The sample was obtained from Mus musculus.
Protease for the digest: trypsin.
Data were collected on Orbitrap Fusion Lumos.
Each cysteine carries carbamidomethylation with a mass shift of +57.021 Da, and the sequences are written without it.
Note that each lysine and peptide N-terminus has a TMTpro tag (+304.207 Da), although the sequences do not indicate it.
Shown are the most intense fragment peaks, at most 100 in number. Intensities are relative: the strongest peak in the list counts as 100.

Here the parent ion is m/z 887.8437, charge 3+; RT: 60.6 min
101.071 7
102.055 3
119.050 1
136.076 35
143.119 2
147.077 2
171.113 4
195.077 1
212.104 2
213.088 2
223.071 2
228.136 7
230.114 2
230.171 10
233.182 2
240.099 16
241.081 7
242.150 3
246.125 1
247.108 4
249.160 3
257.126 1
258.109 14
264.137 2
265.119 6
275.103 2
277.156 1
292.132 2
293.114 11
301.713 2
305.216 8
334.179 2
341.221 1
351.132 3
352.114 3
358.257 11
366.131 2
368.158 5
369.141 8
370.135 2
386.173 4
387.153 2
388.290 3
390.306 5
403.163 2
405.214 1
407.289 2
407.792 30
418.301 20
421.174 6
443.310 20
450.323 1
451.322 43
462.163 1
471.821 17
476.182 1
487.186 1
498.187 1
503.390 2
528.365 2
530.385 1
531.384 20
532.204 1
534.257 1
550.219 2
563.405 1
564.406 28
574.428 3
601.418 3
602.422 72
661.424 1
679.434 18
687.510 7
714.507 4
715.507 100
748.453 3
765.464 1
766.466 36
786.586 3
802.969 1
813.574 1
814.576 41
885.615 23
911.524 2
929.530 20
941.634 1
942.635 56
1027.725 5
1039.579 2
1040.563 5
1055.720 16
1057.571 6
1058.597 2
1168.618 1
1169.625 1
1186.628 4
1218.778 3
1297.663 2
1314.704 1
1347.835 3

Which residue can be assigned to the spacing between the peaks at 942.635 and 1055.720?
With a residue mass of 113.084, leucine or isoleucine (L/I) matches the gap of 113.085.

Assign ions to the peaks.
451.322 [y(1)], 564.406 [y(2)], 679.434 [y(3)], 766.466 [y(4)], 929.530 [y(5)], 1186.628 [y(7)], 1314.704 [y(8)], 418.301 [b(1)], 531.384 [b(2)], 602.422 [b(3)], 715.507 [b(4)], 814.576 [b(5)], 885.615 [b(6)], 942.635 [b(7)], 1055.720 [b(8)], 1218.778 [b(9)], 1347.835 [b(10)], 661.424 [y(3)-H2O], 748.453 [y(4)-H2O], 911.524 [y(5)-H2O], 1039.579 [y(6)-H2O], 1040.563 [y(6)-NH3], 1168.618 [y(7)-H2O], 1297.663 [y(8)-NH3], 390.306 [a(1)], 503.390 [a(2)], 574.428 [a(3)], 687.510 [a(4)], 786.586 [a(5)], 1027.725 [a(8)], 143.119 [internal VA-CO], 171.113 [internal VA], 228.136 [internal VAG], 230.114 [internal EQ-CO], 240.099 [internal EQ-H2O], 242.150 [internal AGL], 249.160 [internal LY-CO], 258.109 [internal EQ], 264.137 [internal QY-CO], 265.119 [internal YE-CO], 275.103 [internal YE-H2O], 277.156 [internal LY], 292.132 [internal QY], 293.114 [internal YE], 334.179 [internal GLY], 341.221 [internal IVAG], 366.131 [internal YSD], 369.141 [internal EQE-H2O], 387.153 [internal EQE], 403.163 [internal YEQ-H2O], 405.214 [internal AGLY], 421.174 [internal YEQ], 534.257 [internal LYEQ], 550.219 [internal YEQE], 101.071 [imm(Q)], 102.055 [imm(E)], 136.076 [imm(Y)], 305.216 [whole tag], 1169.625 [y(7)-H2O 13C]

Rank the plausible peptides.
LLAIVAGLYEQEQYSDLK, 99%

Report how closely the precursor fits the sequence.
Theoretical m/z 887.8380; mass error +6.4 ppm.

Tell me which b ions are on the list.
b1, b2, b3, b4, b5, b6, b7, b8, b9 and b10.

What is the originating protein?
Rabankyrin-5 (Ankfy1, Q810B6), residues 54 to 71.